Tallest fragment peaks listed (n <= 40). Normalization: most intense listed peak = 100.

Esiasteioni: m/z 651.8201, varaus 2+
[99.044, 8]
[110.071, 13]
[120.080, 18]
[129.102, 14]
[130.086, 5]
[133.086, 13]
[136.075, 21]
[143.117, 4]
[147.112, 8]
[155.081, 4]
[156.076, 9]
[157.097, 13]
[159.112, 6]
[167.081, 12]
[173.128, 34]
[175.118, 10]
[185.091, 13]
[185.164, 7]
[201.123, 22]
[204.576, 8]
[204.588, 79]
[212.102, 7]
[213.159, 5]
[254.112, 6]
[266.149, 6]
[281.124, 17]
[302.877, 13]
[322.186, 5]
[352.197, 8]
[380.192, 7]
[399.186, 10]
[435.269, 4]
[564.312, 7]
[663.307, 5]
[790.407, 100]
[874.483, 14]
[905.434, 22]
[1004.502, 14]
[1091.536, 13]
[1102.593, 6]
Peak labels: 175.118 -> y1+ | 322.186 -> y2+ | 435.269 -> y3+ | 564.312 -> y4+ | 790.407 -> y6+ | 905.434 -> y7+ | 1004.502 -> y8+ | 1091.536 -> y9+ | 212.102 -> b3+ | 281.124 -> b4-H2O+ | 380.192 -> b5-H2O+ | 399.186 -> int PSVD | 120.080 -> immonium F
Shortlist:
* GGPSVDPEELFR: 0.99
Modifications: none
Monoisotopic mass: 1301.6252 Da
Error: +0.4 ppm
Explained intensity: 40%
Protein match: DnaJ homolog subfamily A member 3, mitochondrial (Dnaja3, Q99M87)
Taxon: Mus musculus
Order taken from the database: G1-P3, P7-E8

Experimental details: The sample material stems from Mus musculus. Experimental condition: genotype: wild type; treatment: IgG control pull-down. Protease used: trypsin. Fragment spectra were generated by HCD and measured on Q Exactive.